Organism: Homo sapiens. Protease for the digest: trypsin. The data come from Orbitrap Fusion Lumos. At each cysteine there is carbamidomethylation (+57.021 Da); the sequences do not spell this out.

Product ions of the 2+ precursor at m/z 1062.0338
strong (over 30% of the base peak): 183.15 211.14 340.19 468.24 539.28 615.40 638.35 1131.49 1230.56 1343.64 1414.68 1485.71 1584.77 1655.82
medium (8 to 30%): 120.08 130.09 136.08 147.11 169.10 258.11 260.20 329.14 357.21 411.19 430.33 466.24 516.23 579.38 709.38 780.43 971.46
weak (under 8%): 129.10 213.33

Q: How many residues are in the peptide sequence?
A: It has 19 residues.

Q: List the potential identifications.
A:
1. PLEQAVAAIVCTFQEYAGR	99%

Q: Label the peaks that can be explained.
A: 120.08 Imm-F, 136.08 Imm-Y, 183.15 a2, 211.14 b2, 258.11 internal EQ, 329.14 internal EQA, 340.19 b3, 466.24 y4, 468.24 b4, 539.28 b5, 638.35 b6, 709.38 b7, 780.43 b8, 971.46 y8, 1131.49 y9, 1230.56 y10, 1343.64 y11, 1414.68 y12, 1485.71 y13, 1584.77 y14, 1655.82 y15

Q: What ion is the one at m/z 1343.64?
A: The peak at m/z 1343.64 is assigned to y11, which represents the last 11 residues (IVCTFQEYAGR), charge 1+.

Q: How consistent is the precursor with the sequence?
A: Since the calculated m/z is 1062.0331, the error works out to +0.6 ppm.